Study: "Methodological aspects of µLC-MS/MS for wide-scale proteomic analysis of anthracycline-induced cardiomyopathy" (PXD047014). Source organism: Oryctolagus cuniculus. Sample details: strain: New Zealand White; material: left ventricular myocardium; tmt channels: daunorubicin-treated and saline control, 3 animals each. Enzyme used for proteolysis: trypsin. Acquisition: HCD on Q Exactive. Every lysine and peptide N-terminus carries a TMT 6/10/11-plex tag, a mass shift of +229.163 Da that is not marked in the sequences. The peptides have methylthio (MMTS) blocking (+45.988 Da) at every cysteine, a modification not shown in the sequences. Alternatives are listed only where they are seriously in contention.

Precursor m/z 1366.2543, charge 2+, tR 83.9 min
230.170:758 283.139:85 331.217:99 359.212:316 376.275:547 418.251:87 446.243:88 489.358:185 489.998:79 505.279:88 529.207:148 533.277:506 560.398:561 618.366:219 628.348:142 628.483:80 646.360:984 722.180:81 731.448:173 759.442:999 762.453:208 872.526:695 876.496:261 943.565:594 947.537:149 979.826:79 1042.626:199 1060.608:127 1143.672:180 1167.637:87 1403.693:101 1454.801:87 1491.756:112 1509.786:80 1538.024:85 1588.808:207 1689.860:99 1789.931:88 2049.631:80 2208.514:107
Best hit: ESSLILAVTPANMDLANSDALK
Assignment confidence: confident
Could also be: n/a
Mods: only the fixed ones; Molecular formula: C113[13C]8H205N27[15N]2O39S; Calculated monoisotopic mass: 2730.4879 Da; Error: +2.2 ppm; Share of listed intensity explained: 91%; Bond coverage: 17 of 21; Organism: Oryctolagus cuniculus; Measured neutral mass: 2730.494 Da
What each peak is:
- 230.170: whole tag
- 283.139: internal PAN
- 331.217: a1
- 359.212: b1
- 376.275: y1
- 418.251: a2
- 446.243: b2
- 489.358: y2
- 505.279: a3
- 529.207: internal PANMD
- 533.277: b3
- 560.398: y3
- 618.366: a4
- 628.348: b4-H2O
- 646.360: b4
- 731.448: a5
- 759.442: b5
- 762.453: y5
- 872.526: b6
- 876.496: y6
- 943.565: b7
- 947.537: y7
- 1042.626: b8
- 1060.608: y8
- 1143.672: b9
- 1403.693: y11-NH3
- 1491.756: y12
- 1588.808: y13
- 1689.860: y14